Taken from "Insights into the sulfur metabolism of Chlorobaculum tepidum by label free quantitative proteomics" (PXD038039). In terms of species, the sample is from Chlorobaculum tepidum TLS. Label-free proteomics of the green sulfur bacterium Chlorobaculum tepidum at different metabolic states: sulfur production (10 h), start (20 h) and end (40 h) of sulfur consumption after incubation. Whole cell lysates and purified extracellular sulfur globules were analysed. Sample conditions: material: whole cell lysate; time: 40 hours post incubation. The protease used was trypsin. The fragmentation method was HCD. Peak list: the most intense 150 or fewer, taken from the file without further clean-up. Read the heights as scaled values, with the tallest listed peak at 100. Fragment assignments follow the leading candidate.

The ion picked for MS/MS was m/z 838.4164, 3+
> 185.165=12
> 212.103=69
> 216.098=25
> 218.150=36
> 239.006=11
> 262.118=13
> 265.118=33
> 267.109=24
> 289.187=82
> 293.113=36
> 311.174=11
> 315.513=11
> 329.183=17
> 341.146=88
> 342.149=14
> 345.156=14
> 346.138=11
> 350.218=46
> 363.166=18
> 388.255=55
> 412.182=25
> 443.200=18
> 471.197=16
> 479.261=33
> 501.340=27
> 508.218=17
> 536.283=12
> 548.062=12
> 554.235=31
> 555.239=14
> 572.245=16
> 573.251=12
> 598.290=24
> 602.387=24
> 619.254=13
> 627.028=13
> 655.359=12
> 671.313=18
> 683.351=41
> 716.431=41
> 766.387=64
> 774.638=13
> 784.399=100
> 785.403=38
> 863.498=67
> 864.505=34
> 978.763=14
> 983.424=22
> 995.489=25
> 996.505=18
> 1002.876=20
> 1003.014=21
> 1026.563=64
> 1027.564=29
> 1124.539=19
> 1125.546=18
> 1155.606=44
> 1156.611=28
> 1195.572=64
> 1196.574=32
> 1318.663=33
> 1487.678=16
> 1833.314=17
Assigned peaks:
- 218.150: y2
- 289.187: y3
- 388.255: y4
- 501.340: y5
- 602.387: y6
- 716.431: y7
- 863.498: y8
- 1026.563: y9
- 1155.606: y10
- 1318.663: y11
- 350.218: b3
- 479.261: b4
- 536.283: b5
- 683.351: b6
- 784.399: b7
- 995.489: b9
- 1124.539: b10
- 1195.572: b11
- 598.290: b11(2+)
- 1487.678: b13
- 766.387: b7-18
- 671.313: b12-17(2+)
- 185.165: a2
- 655.359: a6
- 212.103: internal PN
- 216.098: internal NT
- 262.118: internal FN
- 265.118: internal YE-28
- 267.109: internal HE
- 293.113: internal YE
- 311.174: internal NTL-18
- 329.183: internal NTL
- 341.146: internal PNE
- 345.156: internal FNT-18
- 363.166: internal FNT
- 412.182: internal PNEA
- 471.197: internal HEGF
- 342.149: internal PNE+i
- 785.403: b7+i
- 864.505: y8+i
- 1027.564: y9+i
- 1125.546: b10+i
- 1156.611: y10+i
- 1196.574: b11+i
Peptide candidates:
- IVHEGFTPNEAYEYFNTLVAAK, secure, 99%
Mods: none | Formula: C117H169N27O35 | Theoretical neutral mass: 2512.2274 Da | Intensity explained: 84% | Bonds covered: 17 of 21 | From protein: Uncharacterized protein (CT1773, Q8KBL3) | Position in protein: 272-293 | Organism: Chlorobaculum tepidum | Residues the ladder does not order: I1-H3, P8-N9, A21-K22